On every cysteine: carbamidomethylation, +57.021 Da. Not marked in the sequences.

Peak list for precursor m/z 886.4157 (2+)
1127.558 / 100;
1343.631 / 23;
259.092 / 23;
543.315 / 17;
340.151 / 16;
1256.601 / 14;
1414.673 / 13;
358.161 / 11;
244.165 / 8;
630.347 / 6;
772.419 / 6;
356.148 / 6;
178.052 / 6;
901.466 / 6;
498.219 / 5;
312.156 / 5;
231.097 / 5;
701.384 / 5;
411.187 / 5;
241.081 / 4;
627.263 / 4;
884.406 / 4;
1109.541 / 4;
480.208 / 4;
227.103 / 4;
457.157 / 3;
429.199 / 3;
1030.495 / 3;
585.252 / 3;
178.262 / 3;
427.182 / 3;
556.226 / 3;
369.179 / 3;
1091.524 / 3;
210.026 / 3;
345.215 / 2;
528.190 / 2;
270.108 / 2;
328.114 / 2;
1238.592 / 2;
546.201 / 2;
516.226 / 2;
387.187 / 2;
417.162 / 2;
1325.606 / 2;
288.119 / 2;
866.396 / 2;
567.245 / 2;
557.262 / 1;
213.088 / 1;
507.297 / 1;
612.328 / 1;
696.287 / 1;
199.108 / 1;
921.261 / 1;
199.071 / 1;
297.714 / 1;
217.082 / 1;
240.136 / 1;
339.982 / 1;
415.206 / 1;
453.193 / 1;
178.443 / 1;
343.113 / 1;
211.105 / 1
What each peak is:
y11: 1127.558
y13: 1343.631
b2: 259.092
y5: 543.315
b3-H2O: 340.151
y12: 1256.601
y14: 1414.673
b3: 358.161
y2: 244.165
y6: 630.347
y8: 772.419
internal-EPE: 356.148
y9: 901.466
b5-H2O: 498.219
a2: 231.097
y7: 701.384
b4-H2O: 411.187
b2-H2O: 241.081
b6-H2O: 627.263
y11-H2O: 1109.541
internal-EP: 227.103
b4: 429.199
y10: 1030.495
internal-PEEAAS: 585.252
internal-PEEA: 427.182
y3: 345.215
internal-ASE-H2O: 270.108
y12-H2O: 1238.592
b5: 516.226
internal-EVAS: 387.187
internal-ASE: 288.119
y6-H2O: 612.328
internal-PT: 199.108
internal-SE-H2O: 199.071
internal-SE: 217.082
Rank 1: EEVASEPEEAASPTTPK - secure
Formula: C74H118N18O32
Precursor error: +0.5 ppm
Share of listed intensity explained: 83%
Source protein: Nucleolar protein 56 (Nop56, Q9D6Z1)
Position in protein: 532-548
Neutral mass: 1770.817 Da
Residues whose order the peaks leave open: P13-T14, P16-K17

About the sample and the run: Organism(s): Mus musculus. Mouse spermatogonial stem cells were differentiated in vitro for 48 h by co-culture with testicular somatic cells, and lysates were used for pull-down with biotinylated histone H3 peptides. Unmodified H3, H3K9me2 and H3S10ph peptide baits (three replicates each) were compared to identify modification-specific binding proteins. The sample: strain: EGFP-SSC cell line; material: spermatogonial stem cell lysate; treatment: H3K9me2 peptide bait; time: 48 h differentiation co-culture; extract: biotin-streptavidin peptide pull-down, on-bead digest. The protease used was trypsin. Note that the instrument was Orbitrap Fusion Lumos. Charge deconvolution was applied to those fragments whose charge was readable.